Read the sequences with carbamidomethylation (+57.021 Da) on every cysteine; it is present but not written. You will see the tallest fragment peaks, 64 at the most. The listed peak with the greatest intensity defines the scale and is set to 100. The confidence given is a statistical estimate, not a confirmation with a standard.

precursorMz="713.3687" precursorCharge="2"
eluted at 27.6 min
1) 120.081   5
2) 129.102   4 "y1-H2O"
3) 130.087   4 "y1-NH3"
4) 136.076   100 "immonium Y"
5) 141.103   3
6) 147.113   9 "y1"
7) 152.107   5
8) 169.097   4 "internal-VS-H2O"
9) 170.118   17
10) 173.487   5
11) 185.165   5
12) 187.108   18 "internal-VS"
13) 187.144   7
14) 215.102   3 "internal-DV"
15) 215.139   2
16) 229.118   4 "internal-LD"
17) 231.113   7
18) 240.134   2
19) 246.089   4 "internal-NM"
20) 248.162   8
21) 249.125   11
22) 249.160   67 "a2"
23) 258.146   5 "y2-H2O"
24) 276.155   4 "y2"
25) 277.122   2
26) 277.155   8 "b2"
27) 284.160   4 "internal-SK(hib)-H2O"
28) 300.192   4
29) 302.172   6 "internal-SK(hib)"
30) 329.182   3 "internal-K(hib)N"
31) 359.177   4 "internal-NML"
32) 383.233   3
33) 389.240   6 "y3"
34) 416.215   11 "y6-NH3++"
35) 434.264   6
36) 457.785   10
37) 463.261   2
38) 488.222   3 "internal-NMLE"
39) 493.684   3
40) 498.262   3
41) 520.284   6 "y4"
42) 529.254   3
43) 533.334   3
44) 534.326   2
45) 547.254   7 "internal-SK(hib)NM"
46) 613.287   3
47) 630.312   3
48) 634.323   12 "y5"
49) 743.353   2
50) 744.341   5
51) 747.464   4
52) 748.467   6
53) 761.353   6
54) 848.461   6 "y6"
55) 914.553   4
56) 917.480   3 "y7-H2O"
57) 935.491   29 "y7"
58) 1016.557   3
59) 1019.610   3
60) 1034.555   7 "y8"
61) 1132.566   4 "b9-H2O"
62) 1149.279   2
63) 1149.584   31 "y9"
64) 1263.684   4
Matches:
- YLDVSK(hib)NMLEK (90%)
Modifications: hydroxyisobutyrylation on K6
Calculated mass: 1424.7221 Da
Explained intensity: 70%
Bonds covered: 9 of 10
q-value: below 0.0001
Source protein: Oligodendrocyte-myelin glycoprotein (Omg, Q63912)
Protein positions: 127-137
Species: Mus musculus
Measured neutral mass: 1424.723 Da

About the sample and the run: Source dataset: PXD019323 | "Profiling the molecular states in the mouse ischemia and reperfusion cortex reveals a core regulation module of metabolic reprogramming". The sample material stems from Mus musculus. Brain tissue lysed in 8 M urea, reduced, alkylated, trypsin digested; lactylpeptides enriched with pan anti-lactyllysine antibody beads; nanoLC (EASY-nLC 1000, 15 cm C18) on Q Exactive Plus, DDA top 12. Protein cleavage by trypsin. Tandem mass spectra were obtained on Q Exactive Plus by means of HCD fragmentation.